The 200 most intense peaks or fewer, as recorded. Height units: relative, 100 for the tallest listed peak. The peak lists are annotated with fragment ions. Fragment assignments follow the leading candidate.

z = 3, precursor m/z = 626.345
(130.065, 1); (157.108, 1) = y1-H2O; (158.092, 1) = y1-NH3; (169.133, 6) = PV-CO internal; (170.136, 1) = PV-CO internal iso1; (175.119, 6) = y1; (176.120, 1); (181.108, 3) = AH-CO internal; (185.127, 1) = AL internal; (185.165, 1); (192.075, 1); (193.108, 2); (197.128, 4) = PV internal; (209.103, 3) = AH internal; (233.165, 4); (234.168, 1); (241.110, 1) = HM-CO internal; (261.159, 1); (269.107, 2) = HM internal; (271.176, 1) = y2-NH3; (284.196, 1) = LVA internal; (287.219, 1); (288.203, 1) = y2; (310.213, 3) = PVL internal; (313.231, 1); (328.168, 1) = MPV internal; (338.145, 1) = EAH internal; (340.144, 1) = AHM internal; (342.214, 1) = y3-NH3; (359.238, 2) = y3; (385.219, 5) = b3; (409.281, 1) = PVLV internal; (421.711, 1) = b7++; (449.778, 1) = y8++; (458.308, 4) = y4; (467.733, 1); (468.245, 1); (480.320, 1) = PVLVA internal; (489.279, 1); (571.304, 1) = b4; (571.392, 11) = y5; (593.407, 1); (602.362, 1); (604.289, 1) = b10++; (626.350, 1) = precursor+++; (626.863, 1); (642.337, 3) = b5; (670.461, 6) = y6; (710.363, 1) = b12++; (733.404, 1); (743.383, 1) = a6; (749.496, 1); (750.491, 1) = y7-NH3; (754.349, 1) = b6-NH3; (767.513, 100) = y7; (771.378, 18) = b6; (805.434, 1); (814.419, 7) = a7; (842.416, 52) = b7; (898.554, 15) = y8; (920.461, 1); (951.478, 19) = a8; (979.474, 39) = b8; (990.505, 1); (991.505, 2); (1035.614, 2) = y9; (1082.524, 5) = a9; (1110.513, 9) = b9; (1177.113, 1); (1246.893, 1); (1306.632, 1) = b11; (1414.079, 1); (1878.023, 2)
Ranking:
1. RIDWAEAHMPVLVALR, probability 0.99
PTMs: none
Molecular formula: C85H137N25O21S
Bond coverage: 13 of 15
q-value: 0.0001
Taxon: Nitrososphaera viennensis
Neutral mass: 1876.013 Da

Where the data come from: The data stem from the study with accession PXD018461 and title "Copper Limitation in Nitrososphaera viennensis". The material is from Nitrososphaera viennensis EN76. Experimental condition: strain: EN76; material: cells; treatment: copper limitation (TETA chelator); time: 13 days; extract: TRIzol protein extract. Protease for the digest: trypsin. The mass spectrometer used for acquisition was Q Exactive Plus. Processing: isotope clusters collapsed and converted to charge 1; other peaks left as measured.